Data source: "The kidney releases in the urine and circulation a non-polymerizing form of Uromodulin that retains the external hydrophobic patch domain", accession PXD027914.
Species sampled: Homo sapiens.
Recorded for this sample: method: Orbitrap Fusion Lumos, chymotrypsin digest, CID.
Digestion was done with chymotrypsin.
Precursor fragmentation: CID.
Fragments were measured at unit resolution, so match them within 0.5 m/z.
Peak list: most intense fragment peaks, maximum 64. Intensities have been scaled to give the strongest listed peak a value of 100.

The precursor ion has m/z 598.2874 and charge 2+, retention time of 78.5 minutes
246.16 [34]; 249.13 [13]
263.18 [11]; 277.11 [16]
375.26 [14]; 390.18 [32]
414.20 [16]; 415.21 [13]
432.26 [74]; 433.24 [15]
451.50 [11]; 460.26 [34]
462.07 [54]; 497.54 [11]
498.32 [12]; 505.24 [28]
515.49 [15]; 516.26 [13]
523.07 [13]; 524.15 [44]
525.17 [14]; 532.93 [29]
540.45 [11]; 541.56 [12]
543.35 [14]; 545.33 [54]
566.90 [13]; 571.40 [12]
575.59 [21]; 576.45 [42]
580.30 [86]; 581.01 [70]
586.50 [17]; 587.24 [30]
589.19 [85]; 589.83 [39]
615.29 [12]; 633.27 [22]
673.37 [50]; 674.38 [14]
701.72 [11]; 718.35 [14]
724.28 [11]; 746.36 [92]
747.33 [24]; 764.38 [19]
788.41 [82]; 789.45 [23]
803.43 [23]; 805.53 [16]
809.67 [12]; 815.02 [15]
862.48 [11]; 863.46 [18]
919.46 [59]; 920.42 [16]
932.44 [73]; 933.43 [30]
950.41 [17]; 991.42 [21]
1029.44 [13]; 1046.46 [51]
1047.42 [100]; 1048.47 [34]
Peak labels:
y(2)+ 246.16
y(3)+ 375.26
y(4)+ 432.26
y(5)+ 545.33
y(6)+ 673.37
y(7)+ 788.41
y(8)+ 919.46
y(8)++ 460.26
b(2)+ 277.11
b(4)+ 523.07
b(6)+ 764.38
b(8)+ 950.41
b(9)++ 532.93
y(4)-H2O+ 414.20
b(3)-H2O+ 390.18
b(4)-H2O+ 505.24
b(5)-H2O+ 633.27
b(6)-H2O+ 746.36
b(7)-H2O+ 803.43
b(8)-H2O+ 932.44
b(9)-H2O+ 1046.46
a(2)+ 249.13
prec-H2O++ 589.19
y(4)+ isotope 433.24
y(6)+ isotope 674.38
y(7)+ isotope 789.45
y(8)+ isotope 920.42
b(8)-H2O+ isotope 933.43
Possible identities:
1. EFMDKLGENL - 0.99
Chemical formula: C52H82N12O18S; Theoretical neutral mass: 1194.5591 Da; Bond coverage: 8 of 9; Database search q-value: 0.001; Organism: Homo sapiens; Measured neutral mass: 1194.560 Da; Stretches of unproven order: E1-F2